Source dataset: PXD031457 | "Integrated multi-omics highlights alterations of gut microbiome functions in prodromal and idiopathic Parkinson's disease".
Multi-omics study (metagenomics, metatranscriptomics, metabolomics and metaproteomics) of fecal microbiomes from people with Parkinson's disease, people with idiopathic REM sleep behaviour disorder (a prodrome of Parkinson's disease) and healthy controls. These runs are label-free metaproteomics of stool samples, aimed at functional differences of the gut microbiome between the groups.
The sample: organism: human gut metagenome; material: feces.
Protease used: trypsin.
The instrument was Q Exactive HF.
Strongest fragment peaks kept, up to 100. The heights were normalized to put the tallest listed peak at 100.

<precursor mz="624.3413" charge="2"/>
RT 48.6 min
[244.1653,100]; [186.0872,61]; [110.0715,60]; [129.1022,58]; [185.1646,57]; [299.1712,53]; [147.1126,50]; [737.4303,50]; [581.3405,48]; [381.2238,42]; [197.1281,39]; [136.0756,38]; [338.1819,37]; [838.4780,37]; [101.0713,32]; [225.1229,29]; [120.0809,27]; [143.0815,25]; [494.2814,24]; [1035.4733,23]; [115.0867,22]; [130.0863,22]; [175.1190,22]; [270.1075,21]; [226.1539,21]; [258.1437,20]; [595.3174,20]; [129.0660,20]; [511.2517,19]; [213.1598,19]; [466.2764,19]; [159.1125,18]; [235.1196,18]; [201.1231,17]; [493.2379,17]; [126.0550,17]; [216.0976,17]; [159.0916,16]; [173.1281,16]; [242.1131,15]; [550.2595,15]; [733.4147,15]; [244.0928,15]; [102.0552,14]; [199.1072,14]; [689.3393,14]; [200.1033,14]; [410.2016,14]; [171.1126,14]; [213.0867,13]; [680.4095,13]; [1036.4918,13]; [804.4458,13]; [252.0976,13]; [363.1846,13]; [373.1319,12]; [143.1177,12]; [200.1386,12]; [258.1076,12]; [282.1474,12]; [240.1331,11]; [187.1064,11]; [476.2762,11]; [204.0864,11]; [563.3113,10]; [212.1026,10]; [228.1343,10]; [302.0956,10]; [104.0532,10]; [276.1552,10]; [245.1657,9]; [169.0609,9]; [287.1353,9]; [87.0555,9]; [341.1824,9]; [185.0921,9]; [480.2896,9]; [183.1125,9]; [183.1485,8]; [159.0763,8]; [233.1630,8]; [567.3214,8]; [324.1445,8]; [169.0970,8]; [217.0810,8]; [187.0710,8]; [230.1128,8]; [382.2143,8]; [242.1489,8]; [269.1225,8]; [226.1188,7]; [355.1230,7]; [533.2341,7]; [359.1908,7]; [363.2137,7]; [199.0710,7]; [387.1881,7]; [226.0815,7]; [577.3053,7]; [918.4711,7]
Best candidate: (-17.03)-QIGQTGVTVHPK
Confidence in the match: 99%
Calculated monoisotopic mass: 1246.6670 Da | Precursor mass error: +0.9 ppm | Share of listed intensity explained: 45% | Bonds covered: 10 of 11 | Measured neutral mass: 1246.668 Da | Residues the ladder does not order: Q1-I2
Peak identities:
244.1653 → y2
110.0715 → imm. H
129.1022 → y1-H2O
299.1712 → int IGQ
147.1126 → y1
737.4303 → y7
581.3405 → y5
381.2238 → y3
197.1281 → a2
338.1819 → int TVH
838.4780 → y8
101.0713 → imm. Q
225.1229 → b2
130.0863 → y1-NH3
226.1539 → y2-H2O
258.1437 → int TGV
511.2517 → b5
493.2379 → b5-H2O
550.2595 → b6-H2O
410.2016 → b4
680.4095 → y6
282.1474 → b3
240.1331 → int TGV-H2O
245.1657 → y2 isotope
287.1353 → int GQT
480.2896 → y4
269.1225 → int GQT-H2O
359.1908 → int TGVT
363.2137 → y3-H2O